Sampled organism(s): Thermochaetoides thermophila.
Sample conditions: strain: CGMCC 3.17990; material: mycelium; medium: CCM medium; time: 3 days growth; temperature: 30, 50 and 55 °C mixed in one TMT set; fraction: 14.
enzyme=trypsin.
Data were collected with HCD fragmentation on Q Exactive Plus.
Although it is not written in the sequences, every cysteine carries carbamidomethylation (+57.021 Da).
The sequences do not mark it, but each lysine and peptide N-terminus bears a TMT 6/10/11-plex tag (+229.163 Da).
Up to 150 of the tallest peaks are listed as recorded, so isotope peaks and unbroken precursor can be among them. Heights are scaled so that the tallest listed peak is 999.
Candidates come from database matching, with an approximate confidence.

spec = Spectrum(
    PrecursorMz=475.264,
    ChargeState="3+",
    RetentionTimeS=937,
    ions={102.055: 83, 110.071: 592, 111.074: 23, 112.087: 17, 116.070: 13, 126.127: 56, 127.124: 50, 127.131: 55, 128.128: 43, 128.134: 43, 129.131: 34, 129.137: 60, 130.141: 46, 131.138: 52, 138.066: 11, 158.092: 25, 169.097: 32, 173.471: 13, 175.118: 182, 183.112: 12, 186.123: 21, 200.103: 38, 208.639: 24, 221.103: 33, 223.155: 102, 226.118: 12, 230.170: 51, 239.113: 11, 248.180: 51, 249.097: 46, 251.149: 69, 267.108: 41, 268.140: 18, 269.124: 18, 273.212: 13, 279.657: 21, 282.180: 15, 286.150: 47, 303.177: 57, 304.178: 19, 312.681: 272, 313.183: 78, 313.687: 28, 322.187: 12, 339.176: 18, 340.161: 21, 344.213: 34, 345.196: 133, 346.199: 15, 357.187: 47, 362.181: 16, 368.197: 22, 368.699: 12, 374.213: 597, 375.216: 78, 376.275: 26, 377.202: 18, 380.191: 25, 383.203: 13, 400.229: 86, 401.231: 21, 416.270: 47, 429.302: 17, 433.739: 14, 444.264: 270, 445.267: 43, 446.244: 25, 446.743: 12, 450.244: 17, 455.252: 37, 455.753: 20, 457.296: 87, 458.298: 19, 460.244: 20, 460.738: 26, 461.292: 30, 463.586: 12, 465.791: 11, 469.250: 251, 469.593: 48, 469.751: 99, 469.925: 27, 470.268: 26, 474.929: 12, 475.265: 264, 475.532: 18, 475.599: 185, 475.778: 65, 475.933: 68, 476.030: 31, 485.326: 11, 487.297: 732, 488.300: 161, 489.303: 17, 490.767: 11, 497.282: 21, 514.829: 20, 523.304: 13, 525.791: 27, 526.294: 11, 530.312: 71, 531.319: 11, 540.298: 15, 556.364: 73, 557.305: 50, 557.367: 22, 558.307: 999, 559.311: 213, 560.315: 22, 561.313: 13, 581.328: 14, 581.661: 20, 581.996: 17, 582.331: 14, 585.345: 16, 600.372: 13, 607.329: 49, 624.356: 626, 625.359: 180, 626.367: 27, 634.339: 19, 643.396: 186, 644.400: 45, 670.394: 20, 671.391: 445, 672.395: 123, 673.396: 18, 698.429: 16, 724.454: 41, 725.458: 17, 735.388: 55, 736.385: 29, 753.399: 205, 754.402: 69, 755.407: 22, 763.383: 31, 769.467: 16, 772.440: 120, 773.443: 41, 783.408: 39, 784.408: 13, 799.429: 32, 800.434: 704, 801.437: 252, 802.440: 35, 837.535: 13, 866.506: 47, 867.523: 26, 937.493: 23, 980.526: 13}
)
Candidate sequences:
1. DVNLEHIAQR	0.99
PTMs: only the fixed ones
Chemical formula: C58[13C]4H103N18[15N]O19
Cleavages seen: 9 of 9
Protein: AAA+ ATPase domain-containing protein (CTHT_0001590, G0RZ38)
Species: Chaetomium thermophilum
Neutral mass: 1422.770 Da
Peak identities: 102.055 immonium E, 110.071 immonium H, 111.074 immonium H 13C, 112.087 immonium R-17, 126.127 tag reporter, 127.124 tag reporter, 127.131 tag reporter, 128.128 tag reporter, 128.134 tag reporter, 129.131 tag reporter, 129.137 tag reporter, 130.141 tag reporter, 131.138 tag reporter, 158.092 y1-17, 175.118 y1, 200.103 int. AQ, 223.155 int. HI-28, 230.170 cleaved tag, 239.113 int. EH-28, 249.097 int. EH-18, 251.149 int. HI, 267.108 int. EH, 286.150 y2-17, 303.177 y2, 304.178 y2 13C, 312.681 y5^2+, 313.183 y5^2+ 13C, 313.687 y5^2+ 13C2, 322.187 int. HIA, 345.196 b1, 346.199 b1 13C, 357.187 y3-17, 362.181 int. LEH-18, 368.197 y6-18^2+, 368.699 y6-18^2+ 13C, 374.213 y3, 375.216 y3 13C, 377.202 y6^2+, 380.191 int. LEH, 416.270 a2, 444.264 b2, 445.267 b2 13C, 450.244 int. HIAQ, 460.244 b6-18^2+, 460.738 b6-17^2+, 469.250 b6^2+, 469.593 parent-17^3+, 469.751 b6^2+ 13C, 469.925 parent-17^3+ 13C, 470.268 y4-17, 475.265 parent^3+, 475.599 parent^3+ 13C, 475.933 parent^3+ 13C2, 487.297 y4, 488.300 y4 13C, 489.303 y4 13C2, 490.767 y8^2+, 525.791 b7^2+, 526.294 b7^2+ 13C, 530.312 a3, 531.319 a3 13C, 540.298 y9^2+, 558.307 b3, 559.311 b3 13C, 560.315 b3 13C2, 561.313 b3 13C3, 607.329 y5-17, 624.356 y5, 625.359 y5 13C, 626.367 y5 13C2, 643.396 a4, 644.400 a4 13C, 671.391 b4, 672.395 b4 13C, 673.396 b4 13C2, 735.388 y6-18, 736.385 y6-18 13C, 753.399 y6, 754.402 y6 13C, 755.407 y6 13C2, 772.440 a5, 773.443 a5 13C, 783.408 b5-17, 784.408 b5-17 13C, 800.434 b5, 801.437 b5 13C, 802.440 b5 13C2, 937.493 b6, 980.526 y8